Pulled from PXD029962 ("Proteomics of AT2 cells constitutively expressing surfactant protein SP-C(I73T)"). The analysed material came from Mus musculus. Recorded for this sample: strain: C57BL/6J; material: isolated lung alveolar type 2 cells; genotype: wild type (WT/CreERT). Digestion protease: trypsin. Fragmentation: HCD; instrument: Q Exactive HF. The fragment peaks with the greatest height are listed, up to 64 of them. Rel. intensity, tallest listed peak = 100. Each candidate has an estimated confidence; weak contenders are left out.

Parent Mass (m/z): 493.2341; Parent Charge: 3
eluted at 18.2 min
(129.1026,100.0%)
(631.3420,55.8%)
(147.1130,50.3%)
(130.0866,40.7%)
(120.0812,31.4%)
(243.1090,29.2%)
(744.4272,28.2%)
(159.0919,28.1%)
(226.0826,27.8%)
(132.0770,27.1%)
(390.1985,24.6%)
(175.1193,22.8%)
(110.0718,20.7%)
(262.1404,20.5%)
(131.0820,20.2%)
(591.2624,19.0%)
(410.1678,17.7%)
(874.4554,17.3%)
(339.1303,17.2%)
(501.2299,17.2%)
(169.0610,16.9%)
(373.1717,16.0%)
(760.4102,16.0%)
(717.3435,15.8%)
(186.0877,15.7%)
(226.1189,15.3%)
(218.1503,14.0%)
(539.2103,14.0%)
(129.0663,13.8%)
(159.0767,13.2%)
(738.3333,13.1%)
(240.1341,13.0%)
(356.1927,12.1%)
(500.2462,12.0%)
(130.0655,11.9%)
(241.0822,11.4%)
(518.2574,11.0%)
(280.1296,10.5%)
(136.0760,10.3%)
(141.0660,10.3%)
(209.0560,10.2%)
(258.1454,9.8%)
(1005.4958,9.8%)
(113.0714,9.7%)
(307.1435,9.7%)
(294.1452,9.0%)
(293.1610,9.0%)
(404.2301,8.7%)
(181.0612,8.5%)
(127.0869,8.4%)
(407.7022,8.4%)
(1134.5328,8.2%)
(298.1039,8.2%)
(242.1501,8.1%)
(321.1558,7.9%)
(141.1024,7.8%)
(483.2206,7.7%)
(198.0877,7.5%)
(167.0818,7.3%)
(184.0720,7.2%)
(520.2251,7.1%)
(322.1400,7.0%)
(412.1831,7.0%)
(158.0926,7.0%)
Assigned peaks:
147.1130	y1 +K
218.1503	y2 +A
404.2301	y3 +W
760.4102	y6 +GK(cam)N
874.4554	y7 +N
1005.4958	y8 +M
1134.5328	y9 +E
159.0767	b2 +AS
129.1026	y1-H2O
130.0866	y1-NH3
141.0660	b2-H2O
198.0877	b3-H2O
131.0820	a2
159.0919	imm. W
Candidate: ASGQEMNGK(cam)NWAK [70%]; else something else [30%]